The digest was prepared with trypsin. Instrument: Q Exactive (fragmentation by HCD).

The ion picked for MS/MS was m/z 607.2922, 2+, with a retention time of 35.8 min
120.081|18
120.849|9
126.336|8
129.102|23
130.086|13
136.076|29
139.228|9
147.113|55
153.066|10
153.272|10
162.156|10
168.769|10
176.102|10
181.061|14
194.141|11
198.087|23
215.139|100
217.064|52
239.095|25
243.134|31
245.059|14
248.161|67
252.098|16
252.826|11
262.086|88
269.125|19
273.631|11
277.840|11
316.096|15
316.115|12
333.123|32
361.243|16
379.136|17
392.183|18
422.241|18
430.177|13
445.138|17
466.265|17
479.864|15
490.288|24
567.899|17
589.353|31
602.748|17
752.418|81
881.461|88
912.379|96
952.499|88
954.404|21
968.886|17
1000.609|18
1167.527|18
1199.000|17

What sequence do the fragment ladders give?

In neutral form, the 2+ precursor at m/z 607.2922 has a mass of 1212.570 Da.

y ions read from the C-terminal end; the starting point is water plus a proton (19.018):
y1 147.113: +128.095 = K
y2 248.161: +101.048 = T
y3 361.243: +113.082 = L/I
y4 490.288: +129.045 = E
y5 589.353: +99.065 = V
y6 752.418: +163.065 = Y
y7 881.461: +129.043 = E
y8 952.499: +71.038 = A
From the final y ion to the full peptide (MH+): 261.08 = tentatively M(+15.99) + N, order unknown

From the N-terminus, the b series, with one proton (1.007) as its origin:
b2 262.086: +261.079 = tentatively M(+15.99) + N, order unknown
b3 333.123: +71.037 = A

What the steps support is [261.079 Da]AEYVELTK; they leave the rest open. Read L as L or I.

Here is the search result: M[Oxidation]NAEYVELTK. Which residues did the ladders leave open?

261.079: M[Oxidation]N, 261.078 by calculation
Peptide mass: 1212.570 Da (calculated).

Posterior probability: 99%
Peak identities: internal LT (215.139) | y7 (881.461) | y8 (952.499) | b2 (262.086) | y6 (752.418) | y2 (248.161) | y1 (147.113) | b3 (333.123) | internal EL (243.134) | y5 (589.353) | immonium Y (136.076) | y4 (490.288) | b2-CH4SO (198.087) | y1-H2O (129.102) | b3-CH4SO (269.125) | internal EYV (392.183) | b4-NH3 (445.138) | y3 (361.243) | b3-NH3 (316.096) | b2-NH3 (245.059) | y1-NH3 (130.086)